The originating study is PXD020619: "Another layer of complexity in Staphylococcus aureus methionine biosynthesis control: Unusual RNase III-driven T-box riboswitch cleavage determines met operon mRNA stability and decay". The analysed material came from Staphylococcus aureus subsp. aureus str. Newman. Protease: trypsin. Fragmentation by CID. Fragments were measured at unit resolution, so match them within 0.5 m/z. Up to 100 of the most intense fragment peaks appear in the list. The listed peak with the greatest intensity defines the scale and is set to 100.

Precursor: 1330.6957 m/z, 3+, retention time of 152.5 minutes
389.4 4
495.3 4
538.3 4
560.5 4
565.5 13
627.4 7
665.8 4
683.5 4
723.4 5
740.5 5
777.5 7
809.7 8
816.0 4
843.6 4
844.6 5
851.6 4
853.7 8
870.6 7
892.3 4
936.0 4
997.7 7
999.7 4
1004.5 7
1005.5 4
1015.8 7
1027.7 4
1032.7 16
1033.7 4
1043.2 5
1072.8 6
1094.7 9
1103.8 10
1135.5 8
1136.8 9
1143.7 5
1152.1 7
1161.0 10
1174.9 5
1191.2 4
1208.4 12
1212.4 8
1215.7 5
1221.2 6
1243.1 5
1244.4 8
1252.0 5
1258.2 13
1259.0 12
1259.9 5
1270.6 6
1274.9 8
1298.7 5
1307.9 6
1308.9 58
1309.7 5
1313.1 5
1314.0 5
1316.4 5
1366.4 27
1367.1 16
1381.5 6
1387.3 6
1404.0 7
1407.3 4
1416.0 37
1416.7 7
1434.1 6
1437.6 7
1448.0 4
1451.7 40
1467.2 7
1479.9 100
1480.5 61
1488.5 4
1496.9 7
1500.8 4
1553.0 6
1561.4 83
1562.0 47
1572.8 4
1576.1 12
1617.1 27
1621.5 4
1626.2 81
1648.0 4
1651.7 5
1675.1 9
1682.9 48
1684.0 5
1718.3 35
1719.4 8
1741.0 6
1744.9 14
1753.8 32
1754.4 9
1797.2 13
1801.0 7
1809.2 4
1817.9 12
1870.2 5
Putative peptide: ENIQAALEYGAVDTVIDAIDTIVTSK(+8.01)DNQTIDAIPVR(+10.01)
Certainty: 99%
PTMs: a heavy SILAC label on K26 and a heavy SILAC label on R37; Formula: C160[13C]12H283N39[15N]6O62; Monoisotopic mass: 3989.0600 Da; Cleavages seen: 18 of 36; Source protein: Ribitol-5-phosphate cytidylyltransferase 1 (tarI1, Q99WW8); Residues: 124-160; Species: Staphylococcus aureus; Measured neutral mass: 3989.065 Da
Identified fragments: y5 = 565.5; y10 = 1136.8; y11 = 1252.0; y14 = 1576.1; y15 = 1675.1; y20++ = 1094.7; y23++ = 1258.2; y24++ = 1308.9; y25++ = 1366.4; y26++ = 1416.0; y27++ = 1451.7; y28++ = 1479.9; y29++ = 1561.4; y30++ = 1626.2; y31++ = 1682.9; y32++ = 1718.3; y33++ = 1753.8; y34++ = 1817.9; y34+++ = 1212.4; b6 = 627.4; b7 = 740.5; b9 = 1032.7; b11 = 1161.0; b23++ = 1208.4; y30-H2O++ = 1617.1; y33-H2O++ = 1744.9; b8-H2O = 851.6; b10-NH3 = 1072.8; b9 13C = 1033.7